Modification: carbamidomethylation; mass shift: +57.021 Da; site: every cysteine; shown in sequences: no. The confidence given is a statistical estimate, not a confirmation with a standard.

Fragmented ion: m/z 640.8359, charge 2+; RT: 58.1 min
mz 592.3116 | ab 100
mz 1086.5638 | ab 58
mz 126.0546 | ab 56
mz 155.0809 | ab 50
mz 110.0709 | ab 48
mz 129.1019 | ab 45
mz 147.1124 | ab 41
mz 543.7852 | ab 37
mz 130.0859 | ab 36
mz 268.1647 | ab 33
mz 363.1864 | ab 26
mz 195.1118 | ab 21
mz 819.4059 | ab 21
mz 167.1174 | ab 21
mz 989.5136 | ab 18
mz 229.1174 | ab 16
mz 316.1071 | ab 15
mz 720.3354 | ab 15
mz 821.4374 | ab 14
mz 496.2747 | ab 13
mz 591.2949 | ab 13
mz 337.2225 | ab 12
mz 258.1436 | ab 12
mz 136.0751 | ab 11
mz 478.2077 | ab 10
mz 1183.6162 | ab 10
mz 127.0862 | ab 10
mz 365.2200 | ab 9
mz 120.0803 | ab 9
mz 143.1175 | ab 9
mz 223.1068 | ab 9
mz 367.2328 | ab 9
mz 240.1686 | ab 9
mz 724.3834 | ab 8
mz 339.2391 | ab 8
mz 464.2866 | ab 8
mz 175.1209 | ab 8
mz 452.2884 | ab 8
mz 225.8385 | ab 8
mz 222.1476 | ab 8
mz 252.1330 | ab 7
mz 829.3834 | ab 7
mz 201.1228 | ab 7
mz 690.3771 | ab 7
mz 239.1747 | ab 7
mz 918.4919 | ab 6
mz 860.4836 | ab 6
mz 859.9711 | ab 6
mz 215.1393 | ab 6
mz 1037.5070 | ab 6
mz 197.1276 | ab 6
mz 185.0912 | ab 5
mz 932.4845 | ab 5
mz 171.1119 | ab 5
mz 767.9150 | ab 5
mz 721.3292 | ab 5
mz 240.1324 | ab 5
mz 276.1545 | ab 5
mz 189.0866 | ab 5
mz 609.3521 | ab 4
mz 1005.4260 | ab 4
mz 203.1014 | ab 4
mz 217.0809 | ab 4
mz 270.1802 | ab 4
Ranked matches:
1. PPPGIVEIDSEK: confident
Modified residues: none
Elemental formula: C57H93N13O20
Precursor mass error: -6.8 ppm
Intensity explained: 70%
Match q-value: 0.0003
Observed mass: 1279.657 Da
Peptide ends: one end was not made by the enzyme
Peak assignments: y11^2 at 592.31, y10 at 1086.56, int PG at 155.08, y1-H2O at 129.10, y1 at 147.11, y10^2 at 543.79, y1-NH3 at 130.09, int PGI at 268.16, y3 at 363.19, b2 at 195.11, y7 at 819.41, a2 at 167.12, y9 at 989.51, int VE at 229.12, y6 at 720.34, int PGIVE at 496.27, y5 at 591.29, y2-H2O at 258.14, y4 at 478.21, y11 at 1183.62, int PG-CO at 127.09, int PPGI at 365.22, int GI-CO at 143.12, int PGIV at 367.23, int PPGIV at 464.29, int PPG at 252.13, int VE-CO at 201.12, b7 at 690.38, b9 at 918.49, y8 at 932.48, int GI at 171.11, y2 at 276.15, int SE-CO at 189.09, int SE at 217.08, int GIV at 270.18

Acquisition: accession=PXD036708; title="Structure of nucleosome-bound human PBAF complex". In terms of species, the sample is from Homo sapiens. Enzyme: trypsin. The measurements used Q Exactive as the mass spectrometer and HCD for fragmentation.